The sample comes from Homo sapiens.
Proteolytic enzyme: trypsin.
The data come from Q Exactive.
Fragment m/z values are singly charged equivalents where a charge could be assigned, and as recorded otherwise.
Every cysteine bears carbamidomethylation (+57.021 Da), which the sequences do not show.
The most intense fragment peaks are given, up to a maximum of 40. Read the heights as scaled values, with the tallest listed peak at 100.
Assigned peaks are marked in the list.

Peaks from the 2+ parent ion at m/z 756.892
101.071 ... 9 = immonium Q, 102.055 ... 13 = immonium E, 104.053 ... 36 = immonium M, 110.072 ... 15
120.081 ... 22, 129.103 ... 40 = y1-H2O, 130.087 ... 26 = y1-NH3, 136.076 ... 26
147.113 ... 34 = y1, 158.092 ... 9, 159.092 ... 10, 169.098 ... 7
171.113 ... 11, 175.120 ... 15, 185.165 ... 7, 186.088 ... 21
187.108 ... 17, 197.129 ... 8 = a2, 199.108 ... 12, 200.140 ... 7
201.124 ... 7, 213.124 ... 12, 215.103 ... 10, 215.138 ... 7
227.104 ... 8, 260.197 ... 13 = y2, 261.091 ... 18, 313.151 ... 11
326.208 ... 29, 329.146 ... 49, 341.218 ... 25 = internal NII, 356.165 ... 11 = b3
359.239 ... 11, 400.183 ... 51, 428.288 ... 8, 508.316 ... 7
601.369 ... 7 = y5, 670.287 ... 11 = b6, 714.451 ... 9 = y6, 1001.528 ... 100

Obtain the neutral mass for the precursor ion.
First m/z − 1.00728, then × 2: 1511.769 Da.

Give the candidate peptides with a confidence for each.
(pyro)-QIMENAEINNIIK (confidence 99%)

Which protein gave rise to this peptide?
DNA topoisomerase 2-alpha (TOP2A, P11388), residues 500 to 512; the same sequence is also encoded elsewhere (other genes: 1).

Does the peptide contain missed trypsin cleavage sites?
None.

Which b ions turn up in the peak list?
b3 and b6.

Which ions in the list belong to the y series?
y1, y2, y5 and y6.